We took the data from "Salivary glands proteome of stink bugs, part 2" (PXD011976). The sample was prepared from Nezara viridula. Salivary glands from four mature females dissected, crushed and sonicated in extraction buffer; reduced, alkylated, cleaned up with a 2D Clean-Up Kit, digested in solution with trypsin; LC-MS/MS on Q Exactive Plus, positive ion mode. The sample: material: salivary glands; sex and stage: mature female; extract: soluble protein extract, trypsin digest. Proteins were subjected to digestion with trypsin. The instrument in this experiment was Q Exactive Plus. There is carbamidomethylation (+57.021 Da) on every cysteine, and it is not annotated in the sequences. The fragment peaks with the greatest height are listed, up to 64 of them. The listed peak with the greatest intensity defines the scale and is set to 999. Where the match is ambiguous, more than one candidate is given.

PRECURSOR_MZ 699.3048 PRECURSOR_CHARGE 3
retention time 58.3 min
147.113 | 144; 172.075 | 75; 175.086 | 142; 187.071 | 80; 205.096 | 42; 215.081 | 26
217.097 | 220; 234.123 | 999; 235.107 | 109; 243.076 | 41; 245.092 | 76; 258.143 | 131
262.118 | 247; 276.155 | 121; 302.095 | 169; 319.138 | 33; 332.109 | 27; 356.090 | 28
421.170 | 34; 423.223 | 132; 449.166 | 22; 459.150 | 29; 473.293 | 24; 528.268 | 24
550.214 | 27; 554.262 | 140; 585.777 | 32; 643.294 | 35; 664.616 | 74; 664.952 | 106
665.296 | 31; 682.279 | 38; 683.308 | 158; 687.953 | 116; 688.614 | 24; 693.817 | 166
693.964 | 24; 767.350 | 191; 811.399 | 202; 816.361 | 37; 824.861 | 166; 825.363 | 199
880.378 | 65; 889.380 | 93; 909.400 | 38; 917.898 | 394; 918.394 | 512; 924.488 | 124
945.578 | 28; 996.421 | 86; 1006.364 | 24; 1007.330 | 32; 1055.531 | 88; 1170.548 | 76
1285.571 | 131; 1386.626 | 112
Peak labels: 147.113 (y1) | 276.155 (y2) | 423.223 (y3) | 554.262 (y4) | 683.308 (y5) | 811.399 (y6) | 924.488 (y7) | 1055.531 (y8) | 528.268 (y8^2) | 1170.548 (y9) | 585.777 (y9^2) | 1285.571 (y10) | 643.294 (y10^2) | 1386.626 (y11) | 693.817 (y11^2) | 767.350 (y12^2) | 824.861 (y13^2) | 889.380 (y14^2) | 917.898 (y15^2) | 262.118 (b2) | 319.138 (b3) | 258.143 (y2-H2O) | 665.296 (y5-H2O) | 816.361 (y13-NH3^2) | 880.378 (y14-H2O^2) | 245.092 (b2-NH3) | 234.123 (a2) | 187.071 (int GE) | 205.096 (int FG) | 302.095 (int GED) | 332.109 (int TDD) | 449.166 (int FGED) | 825.363 (y13^2 iso1) | 918.394 (y15^2 iso1)
Candidates: {"NFGEDFTDDMLKEMFEK": "99%"}
Mods: none
Elemental formula: C92H134N20O32S2
Share of listed intensity explained: 79%
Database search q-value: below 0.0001
Protein match: Polyadenylate-binding protein (NEZAVI_LOCUS14044, A0A9P0HQM8)
Location: 200-216
Species: Nezara viridula
Measured neutral mass: 2094.893 Da
Stretches of unproven order: N1-F2